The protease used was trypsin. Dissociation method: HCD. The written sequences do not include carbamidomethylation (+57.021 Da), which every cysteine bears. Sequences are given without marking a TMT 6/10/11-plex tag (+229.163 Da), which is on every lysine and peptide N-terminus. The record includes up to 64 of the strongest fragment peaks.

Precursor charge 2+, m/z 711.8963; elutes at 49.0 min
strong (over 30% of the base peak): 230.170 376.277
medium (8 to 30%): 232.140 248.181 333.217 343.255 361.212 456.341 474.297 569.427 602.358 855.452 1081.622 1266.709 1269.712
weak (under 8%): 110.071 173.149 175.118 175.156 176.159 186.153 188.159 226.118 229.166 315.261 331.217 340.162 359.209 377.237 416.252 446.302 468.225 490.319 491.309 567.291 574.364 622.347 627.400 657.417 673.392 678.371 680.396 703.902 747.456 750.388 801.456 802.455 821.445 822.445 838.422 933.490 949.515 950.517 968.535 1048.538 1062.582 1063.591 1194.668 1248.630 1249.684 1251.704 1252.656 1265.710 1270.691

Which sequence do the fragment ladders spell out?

Precursor m/z = 711.8963, charge = 2+, neutral mass = 1421.778 Da.

y ladder (C-terminus first), start = water + proton (19.018):
y1 376.277: +357.259 = K(+229.16)
y2 491.309: +115.032 = D
y3 622.347: +131.038 = M
y5 821.445: +199.098 = a gap consistent with A + Q
y6 949.515: +128.070 = Q
y7 1062.582: +113.067 = L/I
MH+ minus the last y ion: 360.20 = M with the terminal +229.16

The b series is read from the N-terminus and starts from a proton (1.007):
b1 361.212: +360.205 = M with the terminal +229.16
b2 474.297: +113.085 = L/I
b3 602.358: +128.061 = Q
b4 673.392: +71.034 = A
b5 801.456: +128.064 = Q
Whole peptide (MH+, less water) minus the last b ion: 603.32 = residues not identified by this step

We match the spectrum to MLQAQMDK, calculated mass 1421.778 Da. Note that the steps do not separate L from I.

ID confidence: confident
Matched peaks: cleaved tag at 230.170; y1 at 376.277; b1 at 361.212; b2 at 474.297; a1 at 333.217; b3 at 602.358; y2 at 491.309; y6 isotope at 950.517; y5 at 821.445; b5 isotope at 802.455; b5 at 801.456; y6 at 949.515; b4 at 673.392; y3 at 622.347; a2 at 446.302; a3 at 574.364; y7 at 1062.582